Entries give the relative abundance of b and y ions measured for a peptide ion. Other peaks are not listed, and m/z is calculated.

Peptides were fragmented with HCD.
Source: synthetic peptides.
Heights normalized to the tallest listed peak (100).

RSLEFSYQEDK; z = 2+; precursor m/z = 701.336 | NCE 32
147.113, 61 [y1]
262.140, 100 [y2]
357.224, 7 [b3]
360.687, 5 [b6^2]
391.182, 32 [y3]
442.219, 2 [b7^2]
486.267, 42 [b4]
506.248, 2 [b8^2]
519.241, 13 [y4]
570.770, 2 [b9^2]
633.336, 33 [b5]
682.304, 12 [y5]
720.367, 67 [b6]
769.336, 13 [y6]
883.431, 64 [b7]
916.405, 11 [y7]
1011.489, 54 [b8]
1045.447, 3 [y8]
1140.532, 49 [b9]
1158.531, 3 [y9]
1245.563, 5 [y10]
1255.559, 52 [b10]

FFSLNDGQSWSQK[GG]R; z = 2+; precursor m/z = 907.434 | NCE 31
175.119, 23 [y1]
295.144, 51 [b2]
382.176, 56 [b3]
417.257, 19 [y2]
495.260, 3 [b4]
545.315, 24 [y3]
545.773, 2 [y8^2]
603.286, 5 [y9^2]
609.303, 5 [b5]
632.347, 79 [y4]
660.308, 20 [y10^2]
716.850, 14 [y11^2]
724.330, 6 [b6]
760.366, 24 [y12^2]
818.427, 49 [y5]
833.900, 11 [y13^2]
905.459, 100 [y6]
909.410, 3 [b8]
996.442, 3 [b9]
1033.517, 22 [y7]
1090.539, 93 [y8]
1205.566, 61 [y9]
1319.609, 85 [y10]
1432.693, 14 [y11]
1519.725, 31 [y12]

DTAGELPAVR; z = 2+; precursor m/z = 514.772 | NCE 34
175.119, 14 [y1]
217.082, 31 [b2]
274.187, 2 [y2]
278.184, 2 [y5^2]
288.119, 4 [b3]
345.140, 8 [b4]
345.224, 3 [y3]
442.277, 100 [y4]
474.183, 7 [b5]
555.361, 52 [y5]
587.267, 1 [b6]
684.404, 18 [y6]
741.425, 76 [y7]
812.462, 52 [y8]

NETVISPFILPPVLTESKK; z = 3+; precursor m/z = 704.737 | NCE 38
147.113, 5 [y1]
244.093, 30 [b2]
275.208, 2 [y2]
345.140, 11 [b3]
362.240, 7 [y3]
444.209, 8 [b4]
451.271, 9 [y8^2]
491.282, 6 [y4]
499.798, 25 [y9^2]
557.293, 5 [b5]
592.330, 11 [y5]
644.325, 5 [b6]
705.414, 15 [y6]
741.378, 3 [b7]
804.483, 4 [y7]
884.535, 1 [y16^2]
888.446, 5 [b8]
901.535, 29 [y8]
983.548, 2 [b18^2]
998.588, 100 [y9]
999.580, 57 [y18^2]
1111.672, 14 [y10]
1224.756, 3 [y11]
1371.825, 2 [y12]
1468.877, 2 [y13]

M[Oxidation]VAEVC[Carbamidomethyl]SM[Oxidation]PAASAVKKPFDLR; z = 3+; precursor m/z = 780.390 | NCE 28
175.119, 7 [y1]
247.111, 77 [b2]
288.203, 100 [y2]
318.148, 70 [b3]
403.230, 2 [y3]
447.191, 39 [b4]
452.274, 2 [y7^2]
546.259, 11 [b5]
580.843, 4 [y10^2]
616.362, 3 [y11^2]
647.351, 46 [y5]
700.406, 46 [y13^2]
706.290, 2 [b6]
773.924, 10 [y14^2]
775.446, 19 [y6]
817.440, 29 [y15^2]
897.456, 81 [y16^2]
903.541, 13 [y7]
940.357, 4 [b8]
946.990, 56 [y17^2]
1002.609, 5 [y8]
1011.511, 47 [y18^2]
1026.484, 5 [b19^2]
1047.030, 78 [y19^2]
1073.647, 6 [y9]
1096.564, 5 [y20^2]
1160.679, 13 [y10]
1231.716, 9 [y11]
1302.753, 4 [y12]
1399.806, 24 [y13]

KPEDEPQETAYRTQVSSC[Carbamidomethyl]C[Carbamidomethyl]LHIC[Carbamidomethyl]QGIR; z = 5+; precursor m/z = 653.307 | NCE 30
175.119, 13 [y1]
226.155, 10 [b2]
345.224, 3 [y3]
355.198, 5 [b3]
412.693, 3 [b7^2]
442.232, 14 [y7^2]
470.225, 15 [b4]
473.283, 3 [y4]
477.214, 5 [b8^2]
498.774, 2 [y8^2]
563.257, 2 [b10^2]
578.789, 3 [y9^2]
599.267, 100 [b5]
633.314, 33 [y5]
658.805, 15 [y10^2]
696.320, 14 [b6]
702.321, 11 [y11^2]
713.340, 55 [y17^3]
737.019, 59 [y18^3]
745.837, 25 [y12^2]
746.398, 23 [y6]
770.702, 83 [y19^3]
795.371, 6 [y13^2]
813.716, 66 [y20^3]
824.378, 25 [b7]
856.402, 8 [y21^3]
883.457, 23 [y7]
953.421, 8 [b8]
1156.571, 3 [y9]

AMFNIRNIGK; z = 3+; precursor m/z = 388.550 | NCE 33
147.113, 77 [y1]
203.085, 16 [b2]
204.134, 71 [y2]
294.185, 6 [y5^2]
317.218, 8 [y3]
350.727, 8 [y6^2]
407.748, 27 [y7^2]
431.261, 11 [y4]
481.283, 82 [y8^2]
546.803, 8 [y9^2]
587.362, 42 [y5]
700.446, 53 [y6]
814.489, 100 [y7]
961.558, 23 [y8]

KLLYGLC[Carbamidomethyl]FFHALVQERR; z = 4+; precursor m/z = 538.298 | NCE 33
166.114, 8 [y2^2]
175.119, 41 [y1]
242.186, 12 [b2]
331.220, 8 [y2]
336.861, 13 [y8^3]
344.198, 4 [y5^2]
355.270, 7 [b3]
385.884, 6 [y9^3]
400.741, 7 [y6^2]
424.739, 2 [b7^2]
434.907, 4 [y10^3]
436.259, 30 [y7^2]
488.251, 19 [y11^3]
504.789, 61 [y8^2]
518.334, 4 [b4]
525.945, 10 [y12^3]
544.952, 16 [y13^3]
575.355, 7 [b5]
578.323, 46 [y9^2]
599.307, 43 [y14^3]
637.002, 11 [y15^3]
651.857, 53 [y10^2]
674.696, 5 [y16^3]
731.872, 65 [y11^2]
788.414, 16 [y12^2]
816.925, 100 [y13^2]
848.470, 7 [b7]
898.457, 53 [y14^2]
954.999, 6 [y15^2]
995.538, 4 [b8]

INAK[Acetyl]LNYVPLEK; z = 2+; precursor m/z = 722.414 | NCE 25
147.113, 5 [y1]
228.134, 20 [b2]
276.155, 5 [y2]
299.171, 10 [b3]
389.239, 2 [y3]
469.277, 24 [b4]
486.292, 100 [y4]
573.332, 6 [y9^2]
582.361, 11 [b5]
585.361, 14 [y5]
608.850, 17 [y10^2]
665.872, 10 [y11^2]
696.404, 4 [b6]
748.424, 11 [y6]
859.467, 7 [b7]
862.467, 42 [y7]
958.536, 19 [b8]
975.551, 48 [y8]
1145.656, 16 [y9]
1216.694, 26 [y10]
1297.715, 2 [b11]
1330.737, 2 [y11]

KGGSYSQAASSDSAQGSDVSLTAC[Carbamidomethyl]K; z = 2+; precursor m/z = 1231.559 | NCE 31
147.113, 13 [y1]
307.143, 100 [y2]
330.177, 9 [b4]
378.181, 70 [y3]
479.228, 100 [y4]
493.241, 22 [b5]
580.273, 17 [b6]
592.312, 43 [y5]
679.344, 87 [y6]
708.331, 30 [b7]
713.316, 4 [b15^2]
741.826, 4 [b16^2]
763.344, 4 [y15^2]
778.413, 57 [y7]
779.368, 61 [b8]
842.856, 9 [b18^2]
850.405, 61 [b9]
892.390, 4 [b19^2]
893.440, 22 [y8]
935.906, 9 [b20^2]
937.437, 22 [b10]
980.472, 13 [y9]
1024.469, 9 [b11]
1037.493, 52 [y10]
1139.496, 43 [b12]
1165.552, 22 [y11]
1167.511, 13 [y24^2]
1226.528, 13 [b13]
1236.589, 13 [y12]
1297.566, 26 [b14]
1323.621, 35 [y13]
1425.624, 22 [b15]
1438.648, 9 [y14]
1482.646, 9 [b16]
1525.680, 17 [y15]
1612.712, 35 [y16]
1683.749, 17 [y17]
1754.786, 17 [y18]
1783.773, 13 [b19]
1969.877, 9 [y20]
1983.889, 9 [b21]

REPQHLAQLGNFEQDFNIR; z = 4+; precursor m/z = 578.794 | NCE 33
175.119, 13 [y1]
275.161, 2 [y4^2]
286.151, 7 [b2]
288.203, 8 [y2]
320.839, 2 [b8^3]
324.664, 16 [b5^2]
377.540, 2 [b10^3]
381.206, 17 [b6^2]
396.704, 3 [y6^2]
402.246, 17 [y3]
416.725, 26 [b7^2]
464.577, 11 [b12^3]
480.754, 95 [b8^2]
511.262, 12 [b4]
537.296, 38 [b9^2]
549.314, 46 [y4]
565.807, 39 [b10^2]
622.828, 100 [b11^2]
648.321, 16 [b5]
664.341, 60 [y5]
676.341, 1 [y17^3]
696.363, 27 [b12^2]
760.884, 8 [b13^2]
761.405, 20 [b6]
776.381, 8 [y13^2]
792.400, 76 [y6]
832.442, 13 [b7]
882.427, 2 [b15^2]
921.442, 18 [y7]
960.501, 9 [b8]
1068.511, 2 [y8]
1069.524, 2 [b18^2]
1073.585, 2 [b9]
1244.649, 1 [b11]

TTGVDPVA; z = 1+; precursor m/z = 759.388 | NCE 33
189.123, 13 [y2]
203.103, 36 [b2]
260.124, 18 [b3]
286.176, 100 [y3]
359.193, 11 [b4]
401.203, 27 [y4]
474.219, 29 [b5]
670.341, 9 [b7]